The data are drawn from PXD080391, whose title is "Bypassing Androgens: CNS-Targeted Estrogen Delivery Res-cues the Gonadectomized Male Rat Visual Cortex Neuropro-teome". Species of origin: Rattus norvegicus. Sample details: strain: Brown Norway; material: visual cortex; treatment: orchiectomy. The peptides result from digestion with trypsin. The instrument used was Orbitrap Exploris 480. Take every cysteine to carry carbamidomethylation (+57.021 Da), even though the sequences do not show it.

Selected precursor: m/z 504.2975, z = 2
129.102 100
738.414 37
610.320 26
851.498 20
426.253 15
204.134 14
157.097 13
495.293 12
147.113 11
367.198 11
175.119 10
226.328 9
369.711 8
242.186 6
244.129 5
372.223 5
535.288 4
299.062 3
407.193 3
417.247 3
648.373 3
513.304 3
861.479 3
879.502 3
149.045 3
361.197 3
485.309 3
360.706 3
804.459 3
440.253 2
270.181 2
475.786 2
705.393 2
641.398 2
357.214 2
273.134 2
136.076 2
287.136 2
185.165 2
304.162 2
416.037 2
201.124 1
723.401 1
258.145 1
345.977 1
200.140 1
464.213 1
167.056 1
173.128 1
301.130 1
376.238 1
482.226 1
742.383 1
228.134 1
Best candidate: GVIKDKYGK - 0.99
Mods: none
Formula: C46H78N12O13
Calculated monoisotopic mass: 1006.5811 Da
Explained intensity: 84%
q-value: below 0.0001
Precursor neutral mass: 1006.580 Da
Fragment ions:
129.102 100 (a2)
738.414 37 (y6)
610.320 26 (y5)
851.498 20 (y7)
426.253 15 (y7^2)
204.134 14 (y2)
157.097 13 (b2)
495.293 12 (y4)
147.113 11 (y1)
367.198 11 (y3)
175.119 10 (none)
226.328 9 (none)
369.711 8 (y6^2)
242.186 6 (a3)
244.129 5 (int KD)
372.223 5 (int KDK)
535.288 4 (int KDKY)
299.062 3 (none)
407.193 3 (int DKY)
417.247 3 (y7-H2O^2)
648.373 3 (none)
513.304 3 (b5)
861.479 3 (b8)
879.502 3 (none)
149.045 3 (none)
361.197 3 (y6-NH3^2)
485.309 3 (a5)
360.706 3 (y6-H2O^2)
804.459 3 (b7)
440.253 2 (none)
270.181 2 (b3)
475.786 2 (y8^2)
705.393 2 (none)
641.398 2 (b6)
357.214 2 (int IKD)
273.134 2 (none)
136.076 2 (imm(Y))
287.136 2 (none)
185.165 2 (none)
304.162 2 (none)
416.037 2 (none)
201.124 1 (none)
723.401 1 (none)
258.145 1 (none)
345.977 1 (none)
200.140 1 (none)
464.213 1 (int DKYG)
167.056 1 (none)
173.128 1 (none)
301.130 1 (none)
376.238 1 (none)
482.226 1 (none)
742.383 1 (none)
228.134 1 (none)